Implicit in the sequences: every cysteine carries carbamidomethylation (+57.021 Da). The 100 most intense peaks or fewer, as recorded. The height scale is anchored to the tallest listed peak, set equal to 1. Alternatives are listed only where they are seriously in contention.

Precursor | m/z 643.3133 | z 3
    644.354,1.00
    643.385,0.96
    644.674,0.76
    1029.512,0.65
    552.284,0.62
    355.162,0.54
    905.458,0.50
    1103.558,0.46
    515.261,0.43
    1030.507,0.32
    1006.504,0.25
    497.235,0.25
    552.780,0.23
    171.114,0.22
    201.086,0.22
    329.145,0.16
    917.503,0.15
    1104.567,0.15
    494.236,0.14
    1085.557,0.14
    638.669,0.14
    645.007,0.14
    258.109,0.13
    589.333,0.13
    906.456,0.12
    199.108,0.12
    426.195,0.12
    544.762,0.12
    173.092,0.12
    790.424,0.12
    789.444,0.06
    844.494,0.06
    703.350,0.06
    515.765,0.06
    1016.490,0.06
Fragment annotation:
ion	m/z
y8	790.424
y9	905.458
y10	1006.504
y11	1103.558
y11++	552.284
b2	201.086
b3	329.145
b4	426.195
b5	497.235
y11-H2O	1085.557
a2	173.092
internal-PT-CO	171.114
internal-PT	199.108
internal-EQ	258.109
internal-EQP	355.162
y9 M+1	906.456
y11 M+1	1104.567
Ranked matches:
#1 AEQPAADAAPTN(deam)GALATTEK [90%]
Modified residues: deamidation on N12; Monoisotopic mass: 1926.9171 Da; Explained intensity: 44%; Species: Pseudomonas putida; Precursor neutral mass: 1926.918 Da; Residues the ladder does not order: A1-E2, A6-A9, G13-K20

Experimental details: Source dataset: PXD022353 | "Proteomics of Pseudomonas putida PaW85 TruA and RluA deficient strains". organism=Pseudomonas putida KT2440. Recorded for this sample: strain: PaW85 (KT2440 isogenic); material: whole cells; genotype: wild type; medium: M9 glucose + casamino acids; time: mid-log phase. The protease here was trypsin. Recorded on LTQ Orbitrap XL.